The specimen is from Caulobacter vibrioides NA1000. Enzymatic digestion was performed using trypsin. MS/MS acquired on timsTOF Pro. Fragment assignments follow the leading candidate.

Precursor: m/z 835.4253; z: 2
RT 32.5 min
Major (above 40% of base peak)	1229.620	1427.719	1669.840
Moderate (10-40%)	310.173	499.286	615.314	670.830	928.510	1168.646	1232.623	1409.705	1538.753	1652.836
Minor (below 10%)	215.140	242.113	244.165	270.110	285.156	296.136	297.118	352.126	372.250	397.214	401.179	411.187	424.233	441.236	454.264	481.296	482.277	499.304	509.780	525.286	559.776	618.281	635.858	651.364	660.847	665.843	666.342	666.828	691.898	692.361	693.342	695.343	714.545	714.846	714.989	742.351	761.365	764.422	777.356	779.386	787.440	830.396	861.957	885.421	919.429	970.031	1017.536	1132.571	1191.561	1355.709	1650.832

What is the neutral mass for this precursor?
Taking the proton mass 1.00728 off the m/z and then multiplying by 2 gives 1668.836 Da.

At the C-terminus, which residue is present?
Lysine (K)

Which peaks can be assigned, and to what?
p 1669.840; y13 1427.719; y11 1229.620; y11^2+ 615.314; y13-H2O 1409.705; y2 310.173; y14-H2O 1538.753; y5 651.364; a2 215.140; y9 1017.536; b4 441.236; y12^2+ 13C 666.342; int(PTPD) 411.187; b11 1132.571; int(PDG) 270.110; y12^2+ 665.843

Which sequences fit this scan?
* IEPTPDGTAHILDYK (prob. 0.99)

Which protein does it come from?
ATP-dependent nuclease subunit B AddB (addB, A0A0H3CC48), residues 857 to 871.

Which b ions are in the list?
b4 and b11.

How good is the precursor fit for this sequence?
The error is +0.1 ppm relative to the theoretical m/z of 835.4252.